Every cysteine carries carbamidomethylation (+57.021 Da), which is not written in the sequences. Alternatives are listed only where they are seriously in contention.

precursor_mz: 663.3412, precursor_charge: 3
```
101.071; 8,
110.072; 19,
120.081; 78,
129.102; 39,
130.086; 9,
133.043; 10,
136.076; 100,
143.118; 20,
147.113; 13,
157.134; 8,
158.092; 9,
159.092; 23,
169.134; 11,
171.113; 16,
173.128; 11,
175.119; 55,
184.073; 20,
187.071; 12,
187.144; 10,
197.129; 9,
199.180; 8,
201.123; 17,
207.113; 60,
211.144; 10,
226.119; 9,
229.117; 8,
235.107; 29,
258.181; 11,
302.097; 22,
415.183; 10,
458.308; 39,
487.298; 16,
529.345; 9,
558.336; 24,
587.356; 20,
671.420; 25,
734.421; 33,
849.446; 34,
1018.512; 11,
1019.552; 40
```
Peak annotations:
- 120.081: imm(F)
- 136.076: imm(Y)
- 143.118: internal IG-CO
- 158.092: y(1)-NH3
- 171.113: internal IG
- 175.119: y(1)
- 187.071: internal EG
- 201.123: internal LD-CO
- 207.113: a(2)
- 229.117: internal LD
- 235.107: b(2)
- 458.308: y(4)
- 587.356: y(5)
- 734.421: y(6)
- 849.446: y(7)
- 1019.552: y(9)
What it could be:
- AYYDKNTIGLDFEGLIR, good
PTMs: none; Monoisotopic mass: 1987.0051 Da; Error: -1.7 ppm; Share of listed intensity explained: 62%; From protein: Aspartate aminotransferase (NCU08411, V5IQA2); Location: 178-194; Measured neutral mass: 1987.002 Da; Stretches of unproven order: A1-Y2, Y3-I8, G9-L10, G14-I16

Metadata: Organism of origin: Neurospora crassa. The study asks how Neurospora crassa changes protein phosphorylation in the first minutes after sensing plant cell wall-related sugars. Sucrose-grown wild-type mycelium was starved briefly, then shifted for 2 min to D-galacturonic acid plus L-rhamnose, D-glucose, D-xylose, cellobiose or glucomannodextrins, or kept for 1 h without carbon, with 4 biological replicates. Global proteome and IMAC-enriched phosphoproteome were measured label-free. Recorded for this sample: strain: FGSC 2489; genotype: wild type; medium: Vogel's salts, pre-grown on 2% sucrose; treatment: glucomannodextrins; dose: 2 mM; time: 2 minute. The digestion used trypsin. For these measurements the instrument was Q Exactive.